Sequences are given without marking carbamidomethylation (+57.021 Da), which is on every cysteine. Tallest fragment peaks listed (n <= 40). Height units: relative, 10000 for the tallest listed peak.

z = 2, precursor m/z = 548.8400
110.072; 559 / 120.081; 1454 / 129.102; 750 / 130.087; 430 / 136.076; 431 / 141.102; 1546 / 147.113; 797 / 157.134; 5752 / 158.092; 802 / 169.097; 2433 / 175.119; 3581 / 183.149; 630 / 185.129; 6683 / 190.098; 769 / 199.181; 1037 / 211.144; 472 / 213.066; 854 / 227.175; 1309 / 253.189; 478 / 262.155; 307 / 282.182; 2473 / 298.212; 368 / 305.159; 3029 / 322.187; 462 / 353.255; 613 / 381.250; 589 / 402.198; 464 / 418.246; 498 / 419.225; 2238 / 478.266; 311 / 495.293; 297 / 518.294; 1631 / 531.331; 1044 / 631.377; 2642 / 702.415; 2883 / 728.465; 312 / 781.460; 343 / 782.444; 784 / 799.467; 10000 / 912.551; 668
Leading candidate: ALLPALVNGTK 0.99
PTMs: none | Elemental formula: C50H89N13O14 | Precursor error: +0.2 ppm | Bonds covered: 7 of 10 | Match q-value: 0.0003
Peak assignments: 799.467 y8+, 185.129 b2+, 157.134 a2+, 702.415 y7+, 631.377 y6+, 282.182 int LPA, 169.097 int PA, 419.225 y4+, 518.294 y5+, 141.102 int PA-CO, 227.175 int LL, 199.181 int LL-CO, 147.113 y1+, 782.444 y8-NH3+, 129.102 y1-H2O+, 912.551 y9+, 183.149 int LP-CO, 381.250 int PALV, 211.144 int LP, 402.198 y4-NH3+, 130.087 y1-NH3+, 298.212 b3+, 781.460 y8-H2O+, 495.293 int PALVN

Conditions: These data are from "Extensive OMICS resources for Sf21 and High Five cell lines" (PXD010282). Species listed for the study: Spodoptera frugiperda and Trichoplusia ni. Experimental condition: strain: Sf21; material: cells; extract: tryptic peptides, high pH reversed-phase prefractionated; method: MaxQuant Andromeda peak list, HCD FTMS. Protease used: trypsin. Fragments with a clear isotope pattern were recalculated as singly charged ions.